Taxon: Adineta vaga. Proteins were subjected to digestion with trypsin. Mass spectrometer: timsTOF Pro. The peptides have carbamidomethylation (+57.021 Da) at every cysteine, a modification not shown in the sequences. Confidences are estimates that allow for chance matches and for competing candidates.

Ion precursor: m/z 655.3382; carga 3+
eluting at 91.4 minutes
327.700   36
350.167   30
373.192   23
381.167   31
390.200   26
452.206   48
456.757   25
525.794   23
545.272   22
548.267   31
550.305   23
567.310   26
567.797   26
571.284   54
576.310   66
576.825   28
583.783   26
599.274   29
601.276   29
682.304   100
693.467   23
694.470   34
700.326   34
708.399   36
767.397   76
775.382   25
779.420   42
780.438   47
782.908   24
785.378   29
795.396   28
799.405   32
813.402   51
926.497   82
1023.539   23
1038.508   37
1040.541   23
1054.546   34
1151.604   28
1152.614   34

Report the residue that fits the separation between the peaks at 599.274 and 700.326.
The spacing comes out at 101.052. That corresponds to threonine (T), residue mass 101.048.

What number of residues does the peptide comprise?
The peptide has 17 residues.

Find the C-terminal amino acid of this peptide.
Lysine, i.e. K.

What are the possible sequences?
{"HGWAFTIPQFATFLAEK": "very strong, 99%"}

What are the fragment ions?
b6-H2O	682.30
y8	926.50
y10^2+	576.31
b7	813.40
b4	452.21
y7	779.42
b9	1038.51
y6	708.40
b6	700.33
y10 13C	1152.61
y9	1054.55
b3	381.17
b5	599.27
b7-H2O	795.40
y10	1151.60
y10-H2O^2+	567.31
y10-NH3^2+	567.80
internal PQFAT	545.27

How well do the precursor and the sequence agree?
The deviation from the calculated m/z of 655.3403 is -3.3 ppm.